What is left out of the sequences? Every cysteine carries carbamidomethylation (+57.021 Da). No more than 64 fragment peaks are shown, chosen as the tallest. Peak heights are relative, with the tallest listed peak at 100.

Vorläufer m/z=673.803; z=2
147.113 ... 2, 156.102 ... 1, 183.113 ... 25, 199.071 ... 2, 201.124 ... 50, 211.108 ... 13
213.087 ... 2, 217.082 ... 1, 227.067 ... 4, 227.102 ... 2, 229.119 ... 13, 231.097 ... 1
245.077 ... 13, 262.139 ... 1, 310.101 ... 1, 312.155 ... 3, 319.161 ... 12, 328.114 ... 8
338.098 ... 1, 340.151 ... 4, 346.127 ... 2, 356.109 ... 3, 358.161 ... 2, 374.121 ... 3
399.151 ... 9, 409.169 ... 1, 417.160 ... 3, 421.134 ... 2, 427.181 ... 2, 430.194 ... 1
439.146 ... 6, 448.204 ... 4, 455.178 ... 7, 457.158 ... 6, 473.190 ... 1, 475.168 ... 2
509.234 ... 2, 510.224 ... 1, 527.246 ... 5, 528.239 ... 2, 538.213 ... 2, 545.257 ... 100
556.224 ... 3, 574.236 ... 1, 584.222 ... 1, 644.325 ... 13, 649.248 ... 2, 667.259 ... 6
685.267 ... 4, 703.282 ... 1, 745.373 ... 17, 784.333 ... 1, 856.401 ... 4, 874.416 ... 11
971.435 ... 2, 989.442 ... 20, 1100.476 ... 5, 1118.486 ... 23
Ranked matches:
- EVEDETVPEGDK [0.99]
Theoretical neutral mass: 1345.5885 Da | Bond coverage: 10 of 11 | Source protein: HSP90-2 (RvY_12993-1, A0A1D1VLC6) | Organism: Ramazzottius varieornatus | Neutral mass: 1345.591 Da
Explained peaks:
147.113  y1
201.124  a2
211.108  b2-H2O
213.087  internal ET-H2O
217.082  internal ED-CO
227.067  internal ED-H2O
227.102  internal PE
229.119  b2
231.097  internal ET
245.077  internal ED
262.139  y2
319.161  y3
328.114  internal DET-H2O
340.151  b3-H2O
346.127  internal DET
356.109  internal EDE-H2O
358.161  b3
374.121  internal EDE
399.151  internal PEGD
430.194  y4-H2O
448.204  y4
455.178  b4-H2O
473.190  b4
475.168  internal EDET
527.246  y5-H2O
545.257  y5
584.222  b5-H2O
644.325  y6
685.267  b6-H2O
703.282  b6
745.373  y7
784.333  b7-H2O
856.401  y8-H2O
874.416  y8
971.435  y9-H2O
989.442  y9
1100.476  y10-H2O
1118.486  y10

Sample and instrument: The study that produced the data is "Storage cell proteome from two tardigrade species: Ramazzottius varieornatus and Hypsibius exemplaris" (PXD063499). Species in the dataset: Ramazzottius varieornatus and Hypsibius exemplaris. Proteins were subjected to digestion with trypsin. Instrument: Orbitrap Exploris 480 (fragmentation by HCD).